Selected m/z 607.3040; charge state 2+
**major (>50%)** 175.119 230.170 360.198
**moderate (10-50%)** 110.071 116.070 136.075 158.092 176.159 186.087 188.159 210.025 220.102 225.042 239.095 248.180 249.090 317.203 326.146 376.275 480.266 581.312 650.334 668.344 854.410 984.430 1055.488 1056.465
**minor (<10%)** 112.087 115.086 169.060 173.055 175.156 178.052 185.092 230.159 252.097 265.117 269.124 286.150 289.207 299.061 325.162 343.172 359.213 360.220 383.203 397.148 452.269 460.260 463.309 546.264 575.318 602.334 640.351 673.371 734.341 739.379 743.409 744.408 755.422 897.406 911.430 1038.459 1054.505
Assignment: [+229.1629]-SYTSADGQR
Chance of being right: 99%
Mods: a TMT 6/10/11-plex tag on the N-terminus
Chemical formula: C47[13C]4H81N14[15N]O19
Theoretical neutral mass: 1212.5938 Da
Backbone bonds with an ion: 8 of 8
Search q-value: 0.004
Protein's organism: Homo sapiens
Observed mass: 1212.593 Da
Order not shown by the fragments: none
Peak annotations:
360.198  y3
230.170  whole tag
175.119  y1
854.410  b6
158.092  y1-NH3
668.344  b4
317.203  b1
480.266  b2
581.312  b3
650.334  b4-H2O
136.075  immonium Y
186.087  int. GQ
112.087  immonium R-NH3
897.406  y8
452.269  a2
286.150  y2-NH3
289.207  a1
739.379  b5
734.341  y7
911.430  b7
343.172  y3-NH3
173.055  int. DG
546.264  y5
640.351  a4
265.117  int. YT

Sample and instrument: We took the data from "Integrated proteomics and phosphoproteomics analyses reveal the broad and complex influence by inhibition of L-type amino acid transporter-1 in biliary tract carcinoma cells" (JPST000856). Sampled organism(s): Homo sapiens. Conditions of this sample: strain: KKU-213; material: biliary tract cancer cells; extract: whole proteome. Digestion of the proteins employed trypsin. The mass spectrometer was Q Exactive.